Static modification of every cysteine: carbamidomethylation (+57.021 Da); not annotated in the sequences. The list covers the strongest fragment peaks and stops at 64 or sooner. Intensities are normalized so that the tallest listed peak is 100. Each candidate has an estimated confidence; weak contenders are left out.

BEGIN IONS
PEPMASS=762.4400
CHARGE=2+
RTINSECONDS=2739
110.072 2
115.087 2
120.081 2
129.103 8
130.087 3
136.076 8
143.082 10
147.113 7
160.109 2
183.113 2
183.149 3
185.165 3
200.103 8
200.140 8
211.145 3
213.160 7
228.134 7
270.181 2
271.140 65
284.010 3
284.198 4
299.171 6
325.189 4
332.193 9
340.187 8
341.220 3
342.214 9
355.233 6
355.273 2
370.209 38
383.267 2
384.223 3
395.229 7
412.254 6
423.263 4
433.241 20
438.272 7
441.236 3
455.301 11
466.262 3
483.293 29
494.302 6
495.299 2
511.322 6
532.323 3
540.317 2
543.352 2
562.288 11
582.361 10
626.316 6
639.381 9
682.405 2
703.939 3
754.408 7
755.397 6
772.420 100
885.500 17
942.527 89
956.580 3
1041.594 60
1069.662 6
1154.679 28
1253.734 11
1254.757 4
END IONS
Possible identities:
* AAQVLVGIPLETGQK (90%)
Modified residues: none; Formula: C68H118N18O21; Theoretical neutral mass: 1522.8719 Da; Precursor error: -4.2 ppm; Share of listed intensity explained: 86%; Source protein: COP9 signalosome complex subunit 4 (COPS4, Q9BT78); Residues: 123-137; Organism: Homo sapiens; Order not fixed by the main ion series: P9-L10, G13-Q14
Fragment matches: 115.09 is a2, 129.10 is y1-H2O, 130.09 is y1-NH3, 143.08 is b2, 147.11 is y1, 183.15 is int. IP-CO, 185.17 is int. VL-CO, 200.10 is int. AQ, 200.14 is int. QV-CO, 211.15 is int. IP, 213.16 is int. VL, 228.13 is int. QV, 270.18 is int. LVG, 271.14 is b3, 299.17 is int. AQV, 332.19 is y3, 340.19 is int. PLE, 341.22 is int. QVL, 342.21 is a4, 370.21 is b4, 383.27 is int. LVGI, 412.25 is int. AQVL, 433.24 is y4, 441.24 is int. PLET, 455.30 is a5, 466.26 is b5-NH3, 483.29 is b5, 562.29 is y5, 582.36 is b6, 626.32 is int. PLETGQ, 639.38 is b7, 682.41 is y13-H2O 2+, 754.41 is y7-H2O, 755.40 is y7-NH3, 772.42 is y7, 885.50 is y8, 942.53 is y9, 1041.59 is y10, 1154.68 is y11

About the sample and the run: This one is from Homo sapiens. Method used for fragmentation: HCD.